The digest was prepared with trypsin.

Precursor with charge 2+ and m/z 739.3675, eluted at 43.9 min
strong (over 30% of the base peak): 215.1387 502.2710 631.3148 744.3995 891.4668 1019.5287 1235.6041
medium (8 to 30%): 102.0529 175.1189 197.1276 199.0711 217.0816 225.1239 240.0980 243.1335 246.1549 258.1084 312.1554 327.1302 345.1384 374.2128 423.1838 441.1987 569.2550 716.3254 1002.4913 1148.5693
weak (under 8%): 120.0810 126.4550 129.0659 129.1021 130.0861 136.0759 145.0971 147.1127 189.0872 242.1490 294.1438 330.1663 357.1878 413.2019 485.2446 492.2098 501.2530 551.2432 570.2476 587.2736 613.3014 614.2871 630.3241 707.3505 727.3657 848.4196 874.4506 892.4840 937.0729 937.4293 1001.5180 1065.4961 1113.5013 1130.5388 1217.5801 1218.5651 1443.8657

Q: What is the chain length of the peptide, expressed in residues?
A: Its length is 12 residues.

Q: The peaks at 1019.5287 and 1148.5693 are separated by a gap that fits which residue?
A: The residue matching the gap of 129.0406 is glutamate (E), residue mass 129.0426.

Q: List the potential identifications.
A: ELSEQFIEQQAR (confidence 0.99)

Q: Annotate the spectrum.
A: immonium F at 120.0810, y1 at 175.1189, int. SE-CO at 189.0872, int. SE-H2O at 199.0711, a2 at 215.1387, int. SE at 217.0816, b2-H2O at 225.1239, int. EQ-H2O at 240.0980, b2 at 243.1335, y2 at 246.1549, int. EQ at 258.1084, b3-H2O at 312.1554, int. SEQ-H2O at 327.1302, b3 at 330.1663, int. SEQ at 345.1384, y3-NH3 at 357.1878, y3 at 374.2128, b4-H2O at 441.1987, y4-NH3 at 485.2446, int. SEQF at 492.2098, y4 at 502.2710, b5-H2O at 569.2550, y5-H2O at 613.3014, y5-NH3 at 614.2871, y5 at 631.3148, b6-H2O at 716.3254, y6-NH3 at 727.3657, y6 at 744.3995, y7 at 891.4668, y8-H2O at 1001.5180, y8-NH3 at 1002.4913, y8 at 1019.5287, y9 at 1148.5693, y10-H2O at 1217.5801, y10-NH3 at 1218.5651, y10 at 1235.6041

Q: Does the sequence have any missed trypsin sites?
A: Missed sites: 0.

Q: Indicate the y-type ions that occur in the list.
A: y1, y2, y3, y4, y5, y6, y7, y8, y9 and y10.

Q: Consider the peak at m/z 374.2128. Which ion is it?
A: m/z 374.2128 represents y3, namely the last 3 residues (QAR), charge 1+.